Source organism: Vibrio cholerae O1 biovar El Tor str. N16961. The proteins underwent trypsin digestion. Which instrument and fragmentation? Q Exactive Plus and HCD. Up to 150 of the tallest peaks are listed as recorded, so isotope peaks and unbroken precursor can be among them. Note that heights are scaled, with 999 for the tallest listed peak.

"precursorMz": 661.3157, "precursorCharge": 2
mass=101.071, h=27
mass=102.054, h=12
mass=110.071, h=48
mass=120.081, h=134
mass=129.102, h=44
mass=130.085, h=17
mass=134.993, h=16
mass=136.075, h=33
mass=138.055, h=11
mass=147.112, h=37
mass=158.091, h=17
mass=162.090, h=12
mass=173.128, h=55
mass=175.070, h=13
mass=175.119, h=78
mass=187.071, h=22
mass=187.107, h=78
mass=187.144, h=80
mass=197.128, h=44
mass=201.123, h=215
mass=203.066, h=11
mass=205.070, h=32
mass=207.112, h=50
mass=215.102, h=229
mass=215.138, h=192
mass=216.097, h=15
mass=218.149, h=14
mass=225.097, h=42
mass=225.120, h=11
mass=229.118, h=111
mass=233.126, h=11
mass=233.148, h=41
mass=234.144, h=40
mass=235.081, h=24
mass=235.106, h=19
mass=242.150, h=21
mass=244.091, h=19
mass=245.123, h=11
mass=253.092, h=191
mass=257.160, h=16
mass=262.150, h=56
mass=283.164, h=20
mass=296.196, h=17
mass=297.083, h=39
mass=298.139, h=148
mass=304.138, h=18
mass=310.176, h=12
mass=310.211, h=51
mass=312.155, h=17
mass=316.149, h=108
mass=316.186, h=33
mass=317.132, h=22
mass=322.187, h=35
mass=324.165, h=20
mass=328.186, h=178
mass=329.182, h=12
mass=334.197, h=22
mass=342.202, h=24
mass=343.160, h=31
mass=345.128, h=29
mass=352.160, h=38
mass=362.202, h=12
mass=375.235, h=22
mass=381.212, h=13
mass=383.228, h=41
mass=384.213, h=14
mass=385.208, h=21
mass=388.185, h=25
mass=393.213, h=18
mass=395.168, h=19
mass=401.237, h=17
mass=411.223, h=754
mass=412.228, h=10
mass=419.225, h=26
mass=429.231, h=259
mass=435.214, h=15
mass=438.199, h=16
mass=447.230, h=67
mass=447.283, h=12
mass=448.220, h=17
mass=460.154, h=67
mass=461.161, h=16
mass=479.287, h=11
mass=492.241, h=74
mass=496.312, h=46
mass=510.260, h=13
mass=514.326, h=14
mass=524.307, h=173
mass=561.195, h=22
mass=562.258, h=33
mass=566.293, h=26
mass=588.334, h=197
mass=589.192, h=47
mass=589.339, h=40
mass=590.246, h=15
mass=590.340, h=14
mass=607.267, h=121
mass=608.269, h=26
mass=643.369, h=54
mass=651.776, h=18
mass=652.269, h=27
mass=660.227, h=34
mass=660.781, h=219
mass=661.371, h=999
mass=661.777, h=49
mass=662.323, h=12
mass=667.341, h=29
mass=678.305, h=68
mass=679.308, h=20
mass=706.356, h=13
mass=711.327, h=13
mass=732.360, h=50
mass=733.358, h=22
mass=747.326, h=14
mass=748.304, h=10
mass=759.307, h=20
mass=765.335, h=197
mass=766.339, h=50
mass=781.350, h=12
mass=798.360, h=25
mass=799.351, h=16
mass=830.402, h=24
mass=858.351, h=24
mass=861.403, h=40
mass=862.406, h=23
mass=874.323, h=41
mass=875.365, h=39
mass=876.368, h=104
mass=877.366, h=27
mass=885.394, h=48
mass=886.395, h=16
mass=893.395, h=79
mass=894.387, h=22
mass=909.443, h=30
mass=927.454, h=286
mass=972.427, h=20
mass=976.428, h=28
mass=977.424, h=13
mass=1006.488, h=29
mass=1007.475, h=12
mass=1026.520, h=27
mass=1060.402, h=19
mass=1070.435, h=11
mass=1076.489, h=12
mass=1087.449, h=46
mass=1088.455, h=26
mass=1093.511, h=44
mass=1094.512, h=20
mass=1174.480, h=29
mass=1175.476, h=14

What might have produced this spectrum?
1. DLSLQSAN[Deamidated]GSNSK: 99%

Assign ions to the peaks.
411.223 b_4-H2O | 429.231 b_4 | 201.123 a_2 | 765.335 y_8 | 298.139 b_3-H2O | 607.267 y_6 | 229.118 b_2 | 316.149 b_3 | 876.368 y_9-NH3 | 893.395 y_9 | 492.241 y_5 | 678.305 y_7 | 766.339 y_8 M+1 | 1093.511 y_11 | 129.102 y_1-H2O | 234.144 y_2 | 147.112 y_1 | 1006.488 y_10 | 101.071 Imm-Q | 877.366 y_9-NH3 M+1 | 608.269 y_6 M+1 | 1094.512 y_11 M+1 | 679.308 y_7 M+1 | 244.091 int. AN[Deamidated]G | 304.138 y_6(2+) | 130.085 y_1-NH3 | 401.237 a_4 | 438.199 y_9-H2O(2+) | 590.246 y_6-NH3 | 435.214 y_4 | 747.326 y_8-H2O | 329.182 int. SLQ | 1076.489 y_11-NH3 | 412.228 b_4-H2O M+1 | 748.304 y_8-NH3

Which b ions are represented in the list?
b2, b3 and b4.

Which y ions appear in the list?
y1, y2, y4, y5, y6, y7, y8, y9, y10 and y11.